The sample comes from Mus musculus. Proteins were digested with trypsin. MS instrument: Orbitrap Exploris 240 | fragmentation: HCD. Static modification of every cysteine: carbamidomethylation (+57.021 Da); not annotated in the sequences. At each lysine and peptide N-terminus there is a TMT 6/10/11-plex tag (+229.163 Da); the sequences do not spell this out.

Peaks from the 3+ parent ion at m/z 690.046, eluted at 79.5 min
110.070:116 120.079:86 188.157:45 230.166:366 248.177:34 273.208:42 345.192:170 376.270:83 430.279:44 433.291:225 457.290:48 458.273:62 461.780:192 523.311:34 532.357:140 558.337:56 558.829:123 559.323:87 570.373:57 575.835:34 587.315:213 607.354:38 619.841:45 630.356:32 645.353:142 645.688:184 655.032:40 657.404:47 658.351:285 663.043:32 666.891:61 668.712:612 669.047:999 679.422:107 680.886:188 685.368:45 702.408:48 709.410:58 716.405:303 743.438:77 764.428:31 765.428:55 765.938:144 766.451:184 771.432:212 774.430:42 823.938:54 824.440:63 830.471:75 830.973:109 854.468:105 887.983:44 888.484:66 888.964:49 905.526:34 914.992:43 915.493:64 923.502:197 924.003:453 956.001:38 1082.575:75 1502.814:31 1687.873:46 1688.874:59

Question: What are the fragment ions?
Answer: 376.270 -> y(1) +K; 433.291 -> y(2) +G; 532.357 -> y(3) +V; 679.422 -> y(4) +F; 766.451 -> y(5) +S; 461.780 -> y(6)^2+ +R; 575.835 -> y(8)^2+ +LD; 345.192 -> b(1) +D; 458.273 -> b(2) +L; 587.315 -> b(3) +E; 658.351 -> b(4) +A; 771.432 -> b(5) +L; 905.526 -> y(6)-NH3; 854.468 -> b(6)-CH4SO; 1082.575 -> b(8)-CH4SO; 430.279 -> a(2); 559.323 -> a(3); 630.356 -> a(4); 743.438 -> a(5); 668.712 -> p-CH4SO^3+; 120.079 -> immonium F; 230.166 -> cleaved tag; 669.047 -> p-CH4SO^3+ M+1

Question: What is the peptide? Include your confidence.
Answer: DLEALM[+15.9949]LDRSFVGK [99%]

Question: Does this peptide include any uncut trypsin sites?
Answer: 1; cleavage was missed after R9.